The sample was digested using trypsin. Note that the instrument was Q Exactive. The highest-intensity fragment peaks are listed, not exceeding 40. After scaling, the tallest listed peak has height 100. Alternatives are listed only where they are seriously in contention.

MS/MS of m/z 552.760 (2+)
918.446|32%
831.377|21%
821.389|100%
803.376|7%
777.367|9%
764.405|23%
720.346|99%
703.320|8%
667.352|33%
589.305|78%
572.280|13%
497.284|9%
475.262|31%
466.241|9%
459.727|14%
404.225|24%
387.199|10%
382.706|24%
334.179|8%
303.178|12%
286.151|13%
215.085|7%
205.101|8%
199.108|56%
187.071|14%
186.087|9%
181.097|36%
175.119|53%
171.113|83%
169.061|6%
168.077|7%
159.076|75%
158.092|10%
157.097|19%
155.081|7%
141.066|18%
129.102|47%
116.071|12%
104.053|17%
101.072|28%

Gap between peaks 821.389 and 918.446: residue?
It works out to 97.057, which fits proline (P) (residue mass 97.053).

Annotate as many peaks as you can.
175.119 y1 +R, 303.178 y2 +Q, 404.225 y3 +T, 475.262 y4 +A, 589.305 y5 +N, 720.346 y6 +M, 821.389 y7 +T, 918.446 y8 +P, 459.727 y8^2+, 187.071 b2 +DA, 158.092 y1-NH3, 286.151 y2-NH3, 387.199 y3-NH3, 572.280 y5-NH3, 703.320 y6-NH3, 803.376 y7-H2O, 169.061 b2-H2O, 159.076 a2, 171.113 internal PT-CO, 181.097 internal PT-H2O, 186.087 internal NA, 199.108 internal PT, 101.072 imm(Q), 104.053 imm(M)

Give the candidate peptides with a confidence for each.
DAPTMNATQR [99%]

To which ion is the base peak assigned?
What appears at m/z 821.389 is y7, namely the last 7 residues (TMNATQR), charge 1+.